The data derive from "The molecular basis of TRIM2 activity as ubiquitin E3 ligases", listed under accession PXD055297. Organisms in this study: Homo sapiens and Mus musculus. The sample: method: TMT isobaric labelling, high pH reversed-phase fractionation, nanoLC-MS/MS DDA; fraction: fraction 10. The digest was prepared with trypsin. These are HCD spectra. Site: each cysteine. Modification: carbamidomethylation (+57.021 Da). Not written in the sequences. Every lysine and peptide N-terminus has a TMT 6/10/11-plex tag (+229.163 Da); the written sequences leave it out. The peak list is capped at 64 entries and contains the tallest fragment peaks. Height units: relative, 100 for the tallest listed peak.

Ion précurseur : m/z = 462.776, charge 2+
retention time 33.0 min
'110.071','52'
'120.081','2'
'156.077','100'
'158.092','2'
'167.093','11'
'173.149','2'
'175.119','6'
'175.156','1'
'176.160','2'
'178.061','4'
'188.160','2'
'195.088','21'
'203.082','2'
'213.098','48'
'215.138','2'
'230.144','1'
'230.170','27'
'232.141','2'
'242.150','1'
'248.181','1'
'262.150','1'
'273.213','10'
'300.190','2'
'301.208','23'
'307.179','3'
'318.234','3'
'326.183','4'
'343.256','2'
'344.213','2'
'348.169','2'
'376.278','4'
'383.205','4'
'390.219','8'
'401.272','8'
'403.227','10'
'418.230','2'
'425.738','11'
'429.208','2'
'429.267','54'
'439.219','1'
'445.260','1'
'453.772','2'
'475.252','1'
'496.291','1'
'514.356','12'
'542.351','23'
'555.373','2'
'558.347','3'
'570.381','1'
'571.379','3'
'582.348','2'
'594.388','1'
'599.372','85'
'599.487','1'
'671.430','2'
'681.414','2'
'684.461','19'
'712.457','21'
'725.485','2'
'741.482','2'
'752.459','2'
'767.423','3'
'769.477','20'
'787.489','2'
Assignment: AQLGLGH (99%)
Modifications: only the fixed ones
Formula: C38[13C]4H70N11[15N]O11
Calculated monoisotopic mass: 923.5392 Da
Matched intensity: 83%
Bonds covered: 6 of 6
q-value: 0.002
Precursor neutral mass: 923.537 Da
Peptide ends: one end was not made by the enzyme
Residues the ladder does not order: none
What each peak is: y1 = 156.08 | b4 = 599.37 | b2 = 429.27 | immonium H = 110.07 | y2 = 213.10 | tag ion = 230.17 | b3 = 542.35 | b1 = 301.21 | b5 = 712.46 | y2-H2O = 195.09 | b6 = 769.48 | a5 = 684.46 | a3 = 514.36 | a1 = 273.21 | a2 = 401.27 | y4 = 383.21 | y3 = 326.18 | a4 = 571.38 | b4-NH3 = 582.35 | prec-H2O++ = 453.77 | a6 = 741.48 | b6-NH3 = 752.46 | QL internal = 242.15 | y5 = 496.29